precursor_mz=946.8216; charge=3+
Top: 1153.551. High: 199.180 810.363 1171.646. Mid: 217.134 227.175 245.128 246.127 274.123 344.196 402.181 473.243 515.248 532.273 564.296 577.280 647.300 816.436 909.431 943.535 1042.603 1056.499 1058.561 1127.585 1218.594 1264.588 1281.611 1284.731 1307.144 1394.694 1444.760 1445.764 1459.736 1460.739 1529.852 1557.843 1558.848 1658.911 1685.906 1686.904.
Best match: IIPFRSTQVEIC[Carbamidomethyl]LQPFVYDQQEK
How sure: 99%
Could also be: none close
Monoisotopic mass: 2837.4422 Da; Precursor mass error: +0.3 ppm; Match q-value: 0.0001
Peak identities:
532.27  y4
647.30  y5
810.36  y6
909.43  y7
1056.50  y8
1153.55  y9
577.28  y9^2+
1281.61  y10
1394.69  y11
227.18  b2
943.54  b8
1042.60  b9
1171.65  b10
1284.73  b11
1444.76  b12
1557.84  b13
1685.91  b14
515.25  y4-NH3
1264.59  y10-NH3
199.18  a2
1529.85  a13
217.13  internal PF-CO
245.13  internal PF
246.13  internal IC[Carbamidomethyl]-CO
274.12  internal IC[Carbamidomethyl]
344.20  internal PFV
402.18  internal C[Carbamidomethyl]LQ
473.24  internal RSTQ
1445.76  b12 M+1
1558.85  b13 M+1
1686.90  b14 M+1

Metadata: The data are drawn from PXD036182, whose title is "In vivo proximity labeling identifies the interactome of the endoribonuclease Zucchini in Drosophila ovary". The sample was prepared from Drosophila melanogaster. TurboID proximity labeling in Drosophila ovaries was used to map the proximal proteome of the piRNA biogenesis endoribonuclease Zucchini (Zuc). Biotinylated peptides from ovaries expressing Zuc-TurboID were compared with a control TurboID construct, here a nuclear export signal (NES) TurboID. Sample conditions: material: ovary; genotype: transgenic Zucchini-TurboID; treatment: bait: Zucchini-TurboID; extract: streptavidin-enriched biotinylated peptides. Protein cleavage by trypsin. Instrument: Orbitrap Eclipse, HCD.